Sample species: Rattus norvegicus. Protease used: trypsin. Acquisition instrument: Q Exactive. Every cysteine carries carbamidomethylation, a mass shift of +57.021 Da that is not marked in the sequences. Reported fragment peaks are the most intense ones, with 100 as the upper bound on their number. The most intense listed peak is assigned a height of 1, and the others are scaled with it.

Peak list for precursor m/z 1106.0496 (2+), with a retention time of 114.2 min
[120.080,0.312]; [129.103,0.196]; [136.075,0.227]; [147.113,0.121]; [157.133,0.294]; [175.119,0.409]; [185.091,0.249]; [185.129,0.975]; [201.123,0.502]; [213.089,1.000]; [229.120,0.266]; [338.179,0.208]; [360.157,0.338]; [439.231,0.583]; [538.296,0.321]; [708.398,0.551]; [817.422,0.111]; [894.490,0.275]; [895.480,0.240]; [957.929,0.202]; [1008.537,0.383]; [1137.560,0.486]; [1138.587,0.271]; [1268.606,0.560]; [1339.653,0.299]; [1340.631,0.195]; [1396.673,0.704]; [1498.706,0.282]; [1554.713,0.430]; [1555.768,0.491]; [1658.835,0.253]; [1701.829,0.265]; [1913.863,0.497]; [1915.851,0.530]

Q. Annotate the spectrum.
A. 175.119: y1; 338.179: y2; 439.231: y3; 538.296: y4; 708.398: y6; 894.490: y7; 1008.537: y8; 1137.560: y9; 1268.606: y10; 1339.653: y11; 1396.673: y12; 1554.713: y14; 1701.829: y15; 1913.863: y17; 185.129: b2; 157.133: a2; 185.091: internal PD-CO; 201.123: internal VT; 213.089: internal PD; 360.157: internal PDF; 120.080: imm. F; 136.075: imm. Y

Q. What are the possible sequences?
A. IAIPDFGTGAMENWGLVTYR
Match confidence: 0.99

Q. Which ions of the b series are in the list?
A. b2.

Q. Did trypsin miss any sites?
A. No missed cleavages.

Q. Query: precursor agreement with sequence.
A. That is an error of +0.7 ppm, since the calculated m/z is 1106.0488.

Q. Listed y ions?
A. y1, y2, y3, y4, y6, y7, y8, y9, y10, y11, y12, y14, y15 and y17.